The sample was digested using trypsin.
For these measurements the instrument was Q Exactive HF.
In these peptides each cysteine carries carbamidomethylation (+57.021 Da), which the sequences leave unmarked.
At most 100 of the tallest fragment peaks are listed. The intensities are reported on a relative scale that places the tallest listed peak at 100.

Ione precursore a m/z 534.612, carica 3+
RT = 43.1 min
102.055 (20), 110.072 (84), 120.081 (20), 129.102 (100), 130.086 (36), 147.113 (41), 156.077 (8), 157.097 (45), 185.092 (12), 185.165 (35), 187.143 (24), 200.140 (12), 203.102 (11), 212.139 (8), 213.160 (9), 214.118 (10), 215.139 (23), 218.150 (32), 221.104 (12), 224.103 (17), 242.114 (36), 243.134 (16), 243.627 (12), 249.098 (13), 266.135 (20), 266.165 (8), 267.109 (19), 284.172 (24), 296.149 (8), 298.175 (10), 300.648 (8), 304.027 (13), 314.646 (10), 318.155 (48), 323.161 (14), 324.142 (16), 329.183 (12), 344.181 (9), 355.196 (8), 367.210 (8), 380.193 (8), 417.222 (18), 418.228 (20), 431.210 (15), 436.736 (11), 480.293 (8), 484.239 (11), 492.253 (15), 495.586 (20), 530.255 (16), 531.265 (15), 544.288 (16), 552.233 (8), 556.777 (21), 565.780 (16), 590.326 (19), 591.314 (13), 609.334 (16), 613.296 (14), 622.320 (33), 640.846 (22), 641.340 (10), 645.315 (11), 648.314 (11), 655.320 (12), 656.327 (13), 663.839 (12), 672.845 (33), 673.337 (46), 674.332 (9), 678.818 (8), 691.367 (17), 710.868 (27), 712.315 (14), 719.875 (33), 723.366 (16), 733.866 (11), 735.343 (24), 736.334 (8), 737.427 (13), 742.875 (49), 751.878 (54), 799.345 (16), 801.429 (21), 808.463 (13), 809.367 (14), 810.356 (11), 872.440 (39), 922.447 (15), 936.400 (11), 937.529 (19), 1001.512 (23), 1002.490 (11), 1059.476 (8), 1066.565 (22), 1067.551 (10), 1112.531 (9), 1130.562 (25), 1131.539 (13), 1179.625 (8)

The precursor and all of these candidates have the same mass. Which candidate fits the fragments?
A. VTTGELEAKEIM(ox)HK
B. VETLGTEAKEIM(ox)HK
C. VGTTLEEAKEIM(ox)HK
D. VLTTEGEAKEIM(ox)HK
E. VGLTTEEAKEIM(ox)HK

Select C (VGTTLEEAKEIM(ox)HK). The number of matched b and y ions is 10 for A, 9 for B, 15 for C, 10 for D and 13 for E.

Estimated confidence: 99%
Fragment assignments:
102.055	imm E
110.072	imm H
129.102	a2
130.086	y1-NH3
147.113	y1
157.097	b2
284.172	y2
329.183	int EAK
344.181	int TLE
367.210	y3-CH4SO
431.210	y3
436.736	y7^2+
480.293	y4-CH4SO
492.253	y8-H2O^2+
544.288	y4
556.777	y9-H2O^2+
565.780	y9^2+
590.326	y10-CH4SO^2+
609.334	y5-CH4SO
622.320	y10^2+
640.846	y11-CH4SO^2+
655.320	y5-H2O
663.839	y11-H2O^2+
672.845	y11^2+
673.337	y5
691.367	y12-CH4SO^2+
719.875	y13-CH4SO^2+
723.366	y12^2+
737.427	y6-CH4SO
742.875	y13-H2O^2+
751.878	y13^2+
801.429	y6
808.463	y7-CH4SO
1001.512	y8
1112.531	y9-H2O
1130.562	y9